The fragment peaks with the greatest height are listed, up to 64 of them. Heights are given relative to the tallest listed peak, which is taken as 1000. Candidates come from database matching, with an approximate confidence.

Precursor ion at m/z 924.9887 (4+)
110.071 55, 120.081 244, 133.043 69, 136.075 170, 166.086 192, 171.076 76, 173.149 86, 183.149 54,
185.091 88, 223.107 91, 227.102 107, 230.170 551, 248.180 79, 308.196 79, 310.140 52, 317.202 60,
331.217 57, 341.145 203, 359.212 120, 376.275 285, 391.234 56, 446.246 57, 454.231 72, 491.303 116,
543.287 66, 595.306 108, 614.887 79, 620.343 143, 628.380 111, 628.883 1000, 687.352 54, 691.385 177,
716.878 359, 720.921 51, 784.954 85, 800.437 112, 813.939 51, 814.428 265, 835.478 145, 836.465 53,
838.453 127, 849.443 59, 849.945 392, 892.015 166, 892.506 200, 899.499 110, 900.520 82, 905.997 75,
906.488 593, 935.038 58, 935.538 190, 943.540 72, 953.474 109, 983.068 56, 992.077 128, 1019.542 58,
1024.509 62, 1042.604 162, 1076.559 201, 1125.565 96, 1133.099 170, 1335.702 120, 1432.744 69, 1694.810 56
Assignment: (tmt)-SHC(cam)IAEVEK(tmt)DAIPENLPPLTADFAEDK(tmt) - secure
Elemental formula: C155[13C]12H265N36[15N]3O52S
Explained intensity: 53%
Protein: Albumin (ALB, P02769)
Location: 310-336
Peak assignments: 906.488 [b12++] | 230.170 [cleaved tag] | 849.945 [b11++] | 716.878 [y11++] | 376.275 [y1] | 814.428 [b10++] | 120.081 [imm. F] | 341.145 [int. PEN] | 1076.559 [b15++] | 691.385 [y4] | 1133.099 [b16++] | 620.343 [y3] | 838.453 [y5] | 1335.702 [y10] | 491.303 [y2] | 953.474 [y6] | 595.306 [int. PPLTAD] | 227.102 [int. PE] | 1125.565 [y8] | 308.196 [int. LPP] | 454.231 [int. IPEN] | 1432.744 [y11] | 133.043 [imm. C(cam)] | 543.287 [b10+++] | 1024.509 [y7] | 317.202 [b1] | 1019.542 [b14++] | 110.071 [imm. H]

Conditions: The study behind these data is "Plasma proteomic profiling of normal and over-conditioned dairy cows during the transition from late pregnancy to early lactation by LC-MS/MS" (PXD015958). The sample analysed here came from Bos taurus. Recorded for this sample: strain: Holstein; material: blood plasma. Proteins were cut into peptides with trypsin. Acquisition instrument: Q Exactive Plus.